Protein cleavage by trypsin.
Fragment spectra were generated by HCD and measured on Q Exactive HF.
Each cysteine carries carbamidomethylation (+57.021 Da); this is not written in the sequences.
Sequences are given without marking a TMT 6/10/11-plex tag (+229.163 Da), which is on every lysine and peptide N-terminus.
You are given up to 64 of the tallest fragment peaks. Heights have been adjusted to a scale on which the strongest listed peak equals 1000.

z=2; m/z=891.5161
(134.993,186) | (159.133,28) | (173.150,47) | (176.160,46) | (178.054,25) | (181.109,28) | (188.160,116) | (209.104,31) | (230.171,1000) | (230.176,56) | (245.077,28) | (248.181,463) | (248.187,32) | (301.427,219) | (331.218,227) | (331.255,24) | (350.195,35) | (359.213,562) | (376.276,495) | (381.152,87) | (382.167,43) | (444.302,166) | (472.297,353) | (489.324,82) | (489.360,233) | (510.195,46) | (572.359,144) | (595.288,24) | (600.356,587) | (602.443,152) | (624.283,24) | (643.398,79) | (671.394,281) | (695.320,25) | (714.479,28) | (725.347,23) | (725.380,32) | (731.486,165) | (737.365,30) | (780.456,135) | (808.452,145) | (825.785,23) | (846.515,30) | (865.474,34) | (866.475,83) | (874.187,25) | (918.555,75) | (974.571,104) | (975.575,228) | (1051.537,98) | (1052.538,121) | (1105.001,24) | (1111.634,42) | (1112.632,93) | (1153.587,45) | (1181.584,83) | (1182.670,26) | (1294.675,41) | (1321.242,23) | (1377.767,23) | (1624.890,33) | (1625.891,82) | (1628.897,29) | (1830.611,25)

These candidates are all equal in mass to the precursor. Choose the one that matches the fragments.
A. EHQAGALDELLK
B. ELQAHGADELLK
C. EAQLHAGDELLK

B, ELQAHGADELLK. Count the b and y ions that match: 7 for A, 15 for B and 11 for C.

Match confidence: confident, 99%
Assigned peaks: 181.109 int(AH-CO), 209.104 int(AH), 230.171 cleaved tag, 245.077 int(DE), 331.218 a1, 359.213 b1, 376.276 y1, 381.152 int(HGAD), 444.302 a2, 472.297 b2, 489.360 y2, 572.359 a3, 600.356 b3, 602.443 y3, 643.398 a4, 671.394 b4, 731.486 y4, 780.456 a5, 808.452 b5, 846.515 y5, 865.474 b6, 974.571 y7, 1051.537 b8, 1052.538 b8 13C, 1111.634 y8, 1182.670 y9